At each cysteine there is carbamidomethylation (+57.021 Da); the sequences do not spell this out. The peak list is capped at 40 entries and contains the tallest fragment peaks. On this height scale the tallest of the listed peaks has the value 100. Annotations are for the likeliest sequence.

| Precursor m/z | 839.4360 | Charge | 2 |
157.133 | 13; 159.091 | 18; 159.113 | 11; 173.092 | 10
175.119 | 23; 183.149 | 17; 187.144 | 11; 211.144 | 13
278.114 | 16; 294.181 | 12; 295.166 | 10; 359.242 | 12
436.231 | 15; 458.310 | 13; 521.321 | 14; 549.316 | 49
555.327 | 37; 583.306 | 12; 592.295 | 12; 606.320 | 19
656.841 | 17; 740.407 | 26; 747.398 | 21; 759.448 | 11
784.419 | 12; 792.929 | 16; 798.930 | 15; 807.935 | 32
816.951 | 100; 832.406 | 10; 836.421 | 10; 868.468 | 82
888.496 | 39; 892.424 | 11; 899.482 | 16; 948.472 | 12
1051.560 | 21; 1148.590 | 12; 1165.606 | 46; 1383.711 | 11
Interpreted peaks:
295.166,y2
436.231,b4
549.316,b5
759.448,b7
888.496,b8
1051.560,b9
1165.606,b10
583.306,b10(2+)
656.841,b11(2+)
1383.711,b12
157.133,a2
521.321,a5
Interpretation: ALNHLPLEYNFALY, very high, 99%
Formula: C81H116N18O21; Calculated mass: 1676.8562 Da; Error: +0.7 ppm; Backbone bonds with an ion: 8 of 13; From protein: Complement component C6 (C6, A0A6J2DYP0); Location: 359-372; Protein's organism: Zalophus californianus; Order taken from the database: A1-H4, P6-L7, L13-Y14

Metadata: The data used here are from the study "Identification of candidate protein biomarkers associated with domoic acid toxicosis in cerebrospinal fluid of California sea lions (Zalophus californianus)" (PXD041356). Origin (species): Zalophus californianus. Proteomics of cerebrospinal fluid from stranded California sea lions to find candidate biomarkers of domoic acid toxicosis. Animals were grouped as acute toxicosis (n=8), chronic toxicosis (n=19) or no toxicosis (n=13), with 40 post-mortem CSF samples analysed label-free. The digestion used trypsin. The peptides were measured on Orbitrap Fusion Lumos.